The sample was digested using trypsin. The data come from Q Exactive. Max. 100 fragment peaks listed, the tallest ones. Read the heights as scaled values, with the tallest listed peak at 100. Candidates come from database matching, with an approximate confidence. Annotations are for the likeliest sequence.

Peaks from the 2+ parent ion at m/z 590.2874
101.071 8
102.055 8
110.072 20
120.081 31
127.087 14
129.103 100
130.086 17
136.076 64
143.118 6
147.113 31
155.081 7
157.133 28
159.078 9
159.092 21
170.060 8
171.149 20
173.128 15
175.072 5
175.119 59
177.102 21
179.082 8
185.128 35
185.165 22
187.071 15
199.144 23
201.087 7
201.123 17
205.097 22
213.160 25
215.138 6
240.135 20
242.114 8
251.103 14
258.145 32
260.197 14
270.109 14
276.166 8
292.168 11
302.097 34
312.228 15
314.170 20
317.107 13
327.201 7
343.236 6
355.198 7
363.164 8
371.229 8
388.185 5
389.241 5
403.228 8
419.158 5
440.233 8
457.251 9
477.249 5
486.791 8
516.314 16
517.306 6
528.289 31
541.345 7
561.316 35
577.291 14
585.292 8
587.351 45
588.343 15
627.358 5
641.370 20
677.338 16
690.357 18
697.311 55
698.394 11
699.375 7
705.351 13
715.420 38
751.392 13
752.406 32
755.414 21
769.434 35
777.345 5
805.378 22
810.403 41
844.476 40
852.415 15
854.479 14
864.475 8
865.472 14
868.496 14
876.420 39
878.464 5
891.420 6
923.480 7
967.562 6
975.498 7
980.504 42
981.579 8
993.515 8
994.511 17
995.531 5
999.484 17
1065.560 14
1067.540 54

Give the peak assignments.
101.071 = Q immonium, 136.076 = Y immonium, 159.078 = a2, 175.119 = y1, 187.071 = b2, 302.097 = b3, 403.228 = y3, 516.314 = y4, 587.351 = y5, 698.394 = y6-NH3, 715.420 = y6, 777.345 = b7, 878.464 = y7, 975.498 = y8-H2O, 993.515 = y8

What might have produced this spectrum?
ADDYQALLDR - 99%
Probable second peptide in the scan: ISGLIYEETR [z=2] - 201.123 = b2, 258.145 = b3, 276.166 = y2, 371.229 = b4, 697.311 = y5, 810.403 = y6, 923.480 = y7, 980.504 = y8, 1067.540 = y9